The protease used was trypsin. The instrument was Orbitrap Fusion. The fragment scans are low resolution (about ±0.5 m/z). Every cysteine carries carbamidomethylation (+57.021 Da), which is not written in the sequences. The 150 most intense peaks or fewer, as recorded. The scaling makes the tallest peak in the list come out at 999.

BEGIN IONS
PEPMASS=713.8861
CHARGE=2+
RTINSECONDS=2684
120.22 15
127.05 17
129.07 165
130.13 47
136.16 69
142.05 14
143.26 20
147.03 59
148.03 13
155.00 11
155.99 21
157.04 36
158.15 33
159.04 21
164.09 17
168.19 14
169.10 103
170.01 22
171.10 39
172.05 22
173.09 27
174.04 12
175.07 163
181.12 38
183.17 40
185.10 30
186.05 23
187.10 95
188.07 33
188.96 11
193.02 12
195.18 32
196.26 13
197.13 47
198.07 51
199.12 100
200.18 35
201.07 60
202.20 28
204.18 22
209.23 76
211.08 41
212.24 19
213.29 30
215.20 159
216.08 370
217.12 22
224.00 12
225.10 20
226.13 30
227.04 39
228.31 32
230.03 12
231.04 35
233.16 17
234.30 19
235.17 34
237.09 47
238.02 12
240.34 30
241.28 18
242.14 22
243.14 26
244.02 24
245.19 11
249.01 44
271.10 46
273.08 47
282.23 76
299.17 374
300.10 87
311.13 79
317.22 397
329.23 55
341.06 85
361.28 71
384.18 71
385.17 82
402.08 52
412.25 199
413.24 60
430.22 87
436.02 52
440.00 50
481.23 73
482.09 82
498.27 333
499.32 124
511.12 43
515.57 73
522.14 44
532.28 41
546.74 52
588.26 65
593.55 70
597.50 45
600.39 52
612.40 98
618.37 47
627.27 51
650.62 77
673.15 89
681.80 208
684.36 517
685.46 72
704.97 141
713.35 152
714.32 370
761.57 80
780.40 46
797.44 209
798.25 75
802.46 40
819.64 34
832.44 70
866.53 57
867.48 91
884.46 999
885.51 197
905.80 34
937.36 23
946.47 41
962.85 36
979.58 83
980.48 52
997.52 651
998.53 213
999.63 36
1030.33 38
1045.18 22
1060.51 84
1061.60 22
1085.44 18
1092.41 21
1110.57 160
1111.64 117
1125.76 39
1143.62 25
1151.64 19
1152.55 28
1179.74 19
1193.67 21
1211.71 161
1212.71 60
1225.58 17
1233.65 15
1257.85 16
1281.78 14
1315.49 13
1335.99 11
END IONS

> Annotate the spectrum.
175.07 -> y1 | 361.28 -> y3 | 498.27 -> y4 | 627.27 -> y5 | 684.36 -> y6 | 797.44 -> y7 | 884.46 -> y8 | 997.52 -> y9 | 1110.57 -> y10 | 1211.71 -> y11 | 216.08 -> b2 | 317.22 -> b3 | 430.22 -> b4 | 481.23 -> y4-NH3 | 780.40 -> y7-NH3 | 866.53 -> y8-H2O | 867.48 -> y8-NH3 | 979.58 -> y9-H2O | 1193.67 -> y11-H2O | 198.07 -> b2-H2O | 199.12 -> b2-NH3 | 299.17 -> b3-H2O | 412.25 -> b4-H2O | 612.40 -> b6-H2O | 704.97 -> p-H2O++ | 499.32 -> y4 M+1 | 685.46 -> y6 M+1 | 798.25 -> y7 M+1 | 885.51 -> y8 M+1 | 998.53 -> y9 M+1 | 1111.64 -> y10 M+1 | 1212.71 -> y11 M+1

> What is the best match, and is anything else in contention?
TNTLLSIGEHSVR
Confidence: high

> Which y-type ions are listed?
y1, y3, y4, y5, y6, y7, y8, y9, y10 and y11.

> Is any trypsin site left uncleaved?
No missed cleavages.

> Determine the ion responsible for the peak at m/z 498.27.
The signal at m/z 498.27 is annotated y4: the last 4 residues (HSVR), charge 1+.